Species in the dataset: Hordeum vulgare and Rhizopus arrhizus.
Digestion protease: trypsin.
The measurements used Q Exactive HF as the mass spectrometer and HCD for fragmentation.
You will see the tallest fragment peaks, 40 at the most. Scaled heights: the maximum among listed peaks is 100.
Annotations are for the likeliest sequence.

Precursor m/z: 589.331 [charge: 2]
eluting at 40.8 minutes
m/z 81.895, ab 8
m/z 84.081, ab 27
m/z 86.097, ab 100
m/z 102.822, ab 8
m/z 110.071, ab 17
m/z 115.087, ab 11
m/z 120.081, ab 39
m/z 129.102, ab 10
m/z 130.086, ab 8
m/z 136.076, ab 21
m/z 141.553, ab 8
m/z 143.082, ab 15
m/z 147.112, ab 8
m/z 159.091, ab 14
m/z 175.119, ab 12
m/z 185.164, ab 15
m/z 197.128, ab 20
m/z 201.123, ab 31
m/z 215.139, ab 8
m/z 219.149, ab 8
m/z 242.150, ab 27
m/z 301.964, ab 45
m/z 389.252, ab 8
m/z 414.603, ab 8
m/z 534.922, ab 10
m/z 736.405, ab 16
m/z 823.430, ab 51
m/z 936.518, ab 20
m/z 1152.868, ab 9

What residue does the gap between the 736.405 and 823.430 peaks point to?
Between the peaks lies a gap of 87.025, matching serine (S), for which the residue mass is 87.032.

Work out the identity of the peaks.
- y1 +R, 175.119
- y3 +TL, 389.252
- y6 +FAE, 736.405
- y7 +S, 823.430
- y8 +L, 936.518
- b2 +AA, 143.082
- b3 +V, 242.150
- a2, 115.087
- int. TL-H2O, 197.128
- int. LS, 201.123
- int. TL, 215.139
- immonium L/I, 86.097
- immonium F, 120.081

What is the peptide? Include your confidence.
AAVLSFAETLR
Confidence: almost certain

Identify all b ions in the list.
b2 and b3.